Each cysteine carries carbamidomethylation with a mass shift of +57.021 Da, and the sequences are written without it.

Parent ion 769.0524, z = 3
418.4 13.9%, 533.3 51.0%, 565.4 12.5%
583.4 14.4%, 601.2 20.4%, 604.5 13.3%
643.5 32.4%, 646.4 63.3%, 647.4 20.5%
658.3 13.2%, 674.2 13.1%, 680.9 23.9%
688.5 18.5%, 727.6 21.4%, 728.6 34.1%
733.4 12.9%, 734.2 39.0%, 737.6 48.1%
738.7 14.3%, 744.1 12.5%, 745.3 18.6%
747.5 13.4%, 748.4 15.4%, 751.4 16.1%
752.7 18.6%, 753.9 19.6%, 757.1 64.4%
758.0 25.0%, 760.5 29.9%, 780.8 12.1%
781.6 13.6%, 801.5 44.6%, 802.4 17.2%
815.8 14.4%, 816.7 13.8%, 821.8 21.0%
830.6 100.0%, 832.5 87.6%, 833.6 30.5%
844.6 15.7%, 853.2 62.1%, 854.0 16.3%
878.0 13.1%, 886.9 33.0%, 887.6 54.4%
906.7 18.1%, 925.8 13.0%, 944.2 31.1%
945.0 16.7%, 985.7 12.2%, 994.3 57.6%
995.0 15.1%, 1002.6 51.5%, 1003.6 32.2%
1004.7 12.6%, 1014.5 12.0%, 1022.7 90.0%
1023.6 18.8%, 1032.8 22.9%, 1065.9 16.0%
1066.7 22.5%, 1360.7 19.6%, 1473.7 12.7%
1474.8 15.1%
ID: VATESIGSPTCTVGLWIDVGSR [90%]
Elemental formula: C99H161N27O34S | Calculated monoisotopic mass: 2304.1420 Da | Mass error: -2.9 ppm | Cleavages seen: 12 of 21 | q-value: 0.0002
Fragment matches:
418.4 13.9% y4, 533.3 51.0% y5, 565.4 12.5% ?
583.4 14.4% b6-H2O, 601.2 20.4% b6, 604.5 13.3% ?
643.5 32.4% b13-H2O^2, 646.4 63.3% y6, 647.4 20.5% y6 13C
658.3 13.2% b7, 674.2 13.1% ?, 680.9 23.9% b14^2
688.5 18.5% ?, 727.6 21.4% ?, 728.6 34.1% b15-H2O^2
733.4 12.9% ?, 734.2 39.0% ?, 737.6 48.1% b15^2
738.7 14.3% ?, 744.1 12.5% ?, 745.3 18.6% b8
747.5 13.4% ?, 748.4 15.4% ?, 751.4 16.1% ?
752.7 18.6% ?, 753.9 19.6% ?, 757.1 64.4% ?
758.0 25.0% ?, 760.5 29.9% ?, 780.8 12.1% y14^2
781.6 13.6% ?, 801.5 44.6% ?, 802.4 17.2% ?
815.8 14.4% ?, 816.7 13.8% ?, 821.8 21.0% ?
830.6 100.0% b16^2, 832.5 87.6% y7, 833.6 30.5% y7 13C
844.6 15.7% ?, 853.2 62.1% y16^2, 854.0 16.3% ?
878.0 13.1% b17-H2O^2, 886.9 33.0% b17^2, 887.6 54.4% ?
906.7 18.1% ?, 925.8 13.0% ?, 944.2 31.1% b18^2 or y18-H2O^2
945.0 16.7% ?, 985.7 12.2% ?, 994.3 57.6% b19^2
995.0 15.1% ?, 1002.6 51.5% y9, 1003.6 32.2% y9 13C
1004.7 12.6% ?, 1014.5 12.0% ?, 1022.7 90.0% b20^2
1023.6 18.8% ?, 1032.8 22.9% ?, 1065.9 16.0% b21^2
1066.7 22.5% ?, 1360.7 19.6% b14, 1473.7 12.7% b15
1474.8 15.1% ?

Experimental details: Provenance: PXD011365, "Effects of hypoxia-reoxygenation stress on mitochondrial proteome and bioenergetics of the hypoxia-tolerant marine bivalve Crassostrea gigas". This sample is of Magallana gigas origin. Conditions of this sample: material: gill mitochondria; extract: phosphoprotein-enriched mitochondrial proteins. Proteins were digested with trypsin. Expect fragment mass errors of up to 0.5 m/z.